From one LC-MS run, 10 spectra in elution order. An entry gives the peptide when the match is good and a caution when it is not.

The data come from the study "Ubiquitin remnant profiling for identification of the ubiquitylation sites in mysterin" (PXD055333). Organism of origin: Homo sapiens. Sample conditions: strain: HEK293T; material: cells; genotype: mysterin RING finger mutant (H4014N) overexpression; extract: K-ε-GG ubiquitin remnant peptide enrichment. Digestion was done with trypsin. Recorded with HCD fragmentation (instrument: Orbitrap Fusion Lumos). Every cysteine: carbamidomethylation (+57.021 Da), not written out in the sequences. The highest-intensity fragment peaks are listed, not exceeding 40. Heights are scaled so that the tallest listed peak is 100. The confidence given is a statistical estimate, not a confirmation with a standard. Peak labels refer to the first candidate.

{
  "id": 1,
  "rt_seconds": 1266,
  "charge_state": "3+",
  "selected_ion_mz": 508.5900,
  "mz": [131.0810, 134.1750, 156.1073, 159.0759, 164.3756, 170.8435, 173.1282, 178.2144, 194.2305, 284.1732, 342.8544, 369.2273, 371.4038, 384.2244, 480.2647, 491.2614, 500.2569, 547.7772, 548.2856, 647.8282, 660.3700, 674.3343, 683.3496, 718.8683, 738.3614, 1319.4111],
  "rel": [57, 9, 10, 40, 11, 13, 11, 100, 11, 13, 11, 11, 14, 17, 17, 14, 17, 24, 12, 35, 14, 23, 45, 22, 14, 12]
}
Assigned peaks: y1^2 131.0810 | y10^2 647.8282 | y11^2 683.3496 | y12^2 718.8683 | b2 159.0759 | y11-18^2 674.3343
First choice: SAAENLKNNHPSK[GG]
Posterior probability: 50%
Other contenders: SAAENLK[GG]NNHPSK 15%; something unlisted 35%
Localization is not certain.
Precursor neutral mass: 1522.748 Da

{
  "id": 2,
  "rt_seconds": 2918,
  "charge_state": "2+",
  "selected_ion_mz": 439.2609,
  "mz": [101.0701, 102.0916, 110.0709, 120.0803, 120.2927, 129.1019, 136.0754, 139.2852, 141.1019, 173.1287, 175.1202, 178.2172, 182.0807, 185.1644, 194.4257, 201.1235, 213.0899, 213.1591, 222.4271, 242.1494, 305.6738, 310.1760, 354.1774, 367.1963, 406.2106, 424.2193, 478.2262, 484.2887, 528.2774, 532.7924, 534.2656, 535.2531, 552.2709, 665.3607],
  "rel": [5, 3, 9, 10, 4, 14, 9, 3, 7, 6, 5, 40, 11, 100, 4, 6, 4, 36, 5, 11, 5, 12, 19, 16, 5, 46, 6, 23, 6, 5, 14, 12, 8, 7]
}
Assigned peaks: -
First choice: unknown
Precursor neutral mass: 876.507 Da

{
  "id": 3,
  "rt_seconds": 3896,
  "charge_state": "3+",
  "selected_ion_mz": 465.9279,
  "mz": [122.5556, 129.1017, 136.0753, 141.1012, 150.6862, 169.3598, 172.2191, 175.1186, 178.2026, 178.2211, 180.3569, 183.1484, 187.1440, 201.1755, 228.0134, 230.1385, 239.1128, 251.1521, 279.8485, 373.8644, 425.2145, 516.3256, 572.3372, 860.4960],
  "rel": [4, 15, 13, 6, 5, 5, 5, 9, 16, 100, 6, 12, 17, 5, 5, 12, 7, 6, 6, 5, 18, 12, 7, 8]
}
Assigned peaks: -
First choice: no confident match
Precursor neutral mass: 1394.762 Da

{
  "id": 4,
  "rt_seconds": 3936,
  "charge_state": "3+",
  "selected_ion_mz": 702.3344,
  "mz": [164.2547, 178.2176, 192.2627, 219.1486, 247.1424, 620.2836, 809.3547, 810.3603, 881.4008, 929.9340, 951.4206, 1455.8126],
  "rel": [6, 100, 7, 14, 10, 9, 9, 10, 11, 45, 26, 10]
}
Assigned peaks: y7 951.4206 | y14^2 881.4008 | y15^2 929.9340 | y15^3 620.2836 | b2 247.1424 | a2 219.1486
First choice: VFPPDEIEQVSNK[GG]DDMK
Posterior probability: 50%
Other contenders: VFPPDEIEQVSNKDDMK[GG] 5%; something unlisted 45%
Localization is not certain.
Precursor neutral mass: 2103.981 Da

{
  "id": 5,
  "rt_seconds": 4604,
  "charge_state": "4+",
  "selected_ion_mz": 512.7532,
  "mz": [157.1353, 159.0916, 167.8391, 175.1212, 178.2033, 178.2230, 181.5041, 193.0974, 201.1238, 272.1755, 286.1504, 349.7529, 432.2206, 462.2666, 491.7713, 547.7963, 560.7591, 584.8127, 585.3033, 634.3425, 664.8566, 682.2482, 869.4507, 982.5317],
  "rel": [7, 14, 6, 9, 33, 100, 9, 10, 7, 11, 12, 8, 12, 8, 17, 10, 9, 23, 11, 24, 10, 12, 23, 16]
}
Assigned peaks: -
First choice: no reliable match
Precursor neutral mass: 2046.984 Da

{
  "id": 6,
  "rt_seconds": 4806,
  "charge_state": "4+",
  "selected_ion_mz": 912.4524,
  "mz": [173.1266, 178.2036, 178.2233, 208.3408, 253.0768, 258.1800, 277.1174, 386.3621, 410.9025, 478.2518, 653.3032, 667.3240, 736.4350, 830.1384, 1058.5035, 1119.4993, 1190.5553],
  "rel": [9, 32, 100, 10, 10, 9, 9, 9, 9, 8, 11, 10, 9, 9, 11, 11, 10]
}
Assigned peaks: -
First choice: none found
Precursor neutral mass: 3645.780 Da

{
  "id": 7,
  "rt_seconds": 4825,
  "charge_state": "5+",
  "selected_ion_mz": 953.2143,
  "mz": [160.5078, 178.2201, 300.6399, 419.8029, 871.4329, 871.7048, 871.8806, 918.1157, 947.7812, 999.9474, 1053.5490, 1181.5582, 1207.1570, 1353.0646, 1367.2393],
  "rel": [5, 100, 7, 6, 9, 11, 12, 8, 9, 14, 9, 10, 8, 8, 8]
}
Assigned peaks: -
First choice: no reliable match
Precursor neutral mass: 4761.035 Da

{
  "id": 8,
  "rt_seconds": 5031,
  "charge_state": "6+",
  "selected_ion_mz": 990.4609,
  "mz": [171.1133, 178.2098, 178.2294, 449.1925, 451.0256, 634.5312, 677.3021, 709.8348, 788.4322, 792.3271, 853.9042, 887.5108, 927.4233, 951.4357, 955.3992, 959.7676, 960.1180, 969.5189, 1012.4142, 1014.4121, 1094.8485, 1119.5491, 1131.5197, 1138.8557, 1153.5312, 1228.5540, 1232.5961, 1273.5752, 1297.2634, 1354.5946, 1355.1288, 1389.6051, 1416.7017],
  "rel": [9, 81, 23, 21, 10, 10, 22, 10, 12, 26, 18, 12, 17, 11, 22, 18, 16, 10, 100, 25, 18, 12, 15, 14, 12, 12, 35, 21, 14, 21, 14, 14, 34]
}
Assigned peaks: -
First choice: unknown
Precursor neutral mass: 5936.722 Da

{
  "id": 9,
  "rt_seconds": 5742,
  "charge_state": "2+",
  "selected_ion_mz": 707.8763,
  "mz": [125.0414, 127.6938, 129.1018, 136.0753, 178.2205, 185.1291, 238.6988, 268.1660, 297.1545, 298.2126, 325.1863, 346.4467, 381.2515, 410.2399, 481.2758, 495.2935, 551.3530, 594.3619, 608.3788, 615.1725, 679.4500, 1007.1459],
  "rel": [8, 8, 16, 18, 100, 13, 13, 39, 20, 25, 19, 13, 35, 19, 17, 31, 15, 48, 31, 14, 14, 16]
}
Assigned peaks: -
First choice: no peptide assigned
Precursor neutral mass: 1413.738 Da

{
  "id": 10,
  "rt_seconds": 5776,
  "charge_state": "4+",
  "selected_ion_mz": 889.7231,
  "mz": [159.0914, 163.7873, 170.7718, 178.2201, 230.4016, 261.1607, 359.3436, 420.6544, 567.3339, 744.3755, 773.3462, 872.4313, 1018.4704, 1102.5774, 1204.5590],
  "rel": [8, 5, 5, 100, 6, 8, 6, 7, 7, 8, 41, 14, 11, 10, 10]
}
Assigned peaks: -
First choice: no confident match
Precursor neutral mass: 3554.863 Da